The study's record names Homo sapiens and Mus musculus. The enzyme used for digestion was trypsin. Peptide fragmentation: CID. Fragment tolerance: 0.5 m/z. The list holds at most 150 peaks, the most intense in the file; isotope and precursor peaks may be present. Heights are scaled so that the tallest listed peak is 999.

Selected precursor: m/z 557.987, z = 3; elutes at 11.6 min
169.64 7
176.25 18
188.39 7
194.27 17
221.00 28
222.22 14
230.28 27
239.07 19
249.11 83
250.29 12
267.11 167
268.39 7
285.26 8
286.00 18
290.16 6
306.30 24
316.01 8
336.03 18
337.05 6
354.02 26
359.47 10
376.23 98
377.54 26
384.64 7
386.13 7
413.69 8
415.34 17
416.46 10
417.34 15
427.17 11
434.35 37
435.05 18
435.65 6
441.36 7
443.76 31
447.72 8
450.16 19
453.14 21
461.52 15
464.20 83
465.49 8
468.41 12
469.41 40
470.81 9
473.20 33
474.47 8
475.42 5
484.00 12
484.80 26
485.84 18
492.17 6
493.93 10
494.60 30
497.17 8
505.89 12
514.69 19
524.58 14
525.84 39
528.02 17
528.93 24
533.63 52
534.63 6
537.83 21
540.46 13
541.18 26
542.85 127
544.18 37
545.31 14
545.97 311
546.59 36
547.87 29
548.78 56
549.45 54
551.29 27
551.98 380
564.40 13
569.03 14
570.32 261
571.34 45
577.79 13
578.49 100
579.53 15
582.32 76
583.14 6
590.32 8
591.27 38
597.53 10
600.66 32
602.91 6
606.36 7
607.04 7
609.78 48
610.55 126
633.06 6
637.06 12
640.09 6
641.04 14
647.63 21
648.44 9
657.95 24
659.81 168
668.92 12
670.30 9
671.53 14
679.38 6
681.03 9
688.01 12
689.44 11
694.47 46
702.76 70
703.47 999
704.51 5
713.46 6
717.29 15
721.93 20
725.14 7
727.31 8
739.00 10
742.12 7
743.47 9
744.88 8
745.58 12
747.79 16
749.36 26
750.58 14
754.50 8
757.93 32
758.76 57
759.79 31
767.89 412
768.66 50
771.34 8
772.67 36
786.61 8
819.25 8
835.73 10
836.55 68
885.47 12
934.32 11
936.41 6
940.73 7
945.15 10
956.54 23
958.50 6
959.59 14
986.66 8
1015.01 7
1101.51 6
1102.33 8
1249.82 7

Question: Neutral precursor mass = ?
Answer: 1670.939 Da, calculated as (m/z − 1.00728) × 3.

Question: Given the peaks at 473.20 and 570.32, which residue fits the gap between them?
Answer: gap=97.12; residue=proline (P); residue mass=97.05

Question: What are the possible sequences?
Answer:
#1 HESVEYK[TMT6plex]PPK[TMT6plex] (secure)

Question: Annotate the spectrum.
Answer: 249.11 (b(2)-H2O+) | 267.11 (b(2)+) | 354.02 (b(3)+) | 376.23 (y(1)+) | 453.14 (b(4)+) | 464.20 (y(4)++) | 473.20 (y(2)+) | 542.85 (b(7)-H2O++) | 545.97 (y(5)++) | 570.32 (y(3)+) | 571.34 (y(3)+ M+1) | 582.32 (b(5)+) | 583.14 (b(5)+ M+1) | 610.55 (y(6)++) | 659.81 (y(7)++) | 703.47 (y(8)++) | 767.89 (y(9)++)

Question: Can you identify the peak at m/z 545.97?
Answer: The ion y(5)++ gives the peak at m/z 545.97; it corresponds to the last 5 residues (YKPPK), charge 2+.

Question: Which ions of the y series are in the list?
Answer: y1, y2, y3, y4, y5, y6, y7, y8 and y9.

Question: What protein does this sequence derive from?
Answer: Ubiquitin carboxyl-terminal hydrolase 15 (USP15, Q9Y4E8, Homo sapiens), residues 773 to 782; the same sequence is also encoded elsewhere (other genes: 1).

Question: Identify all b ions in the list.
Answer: b2, b3, b4 and b5.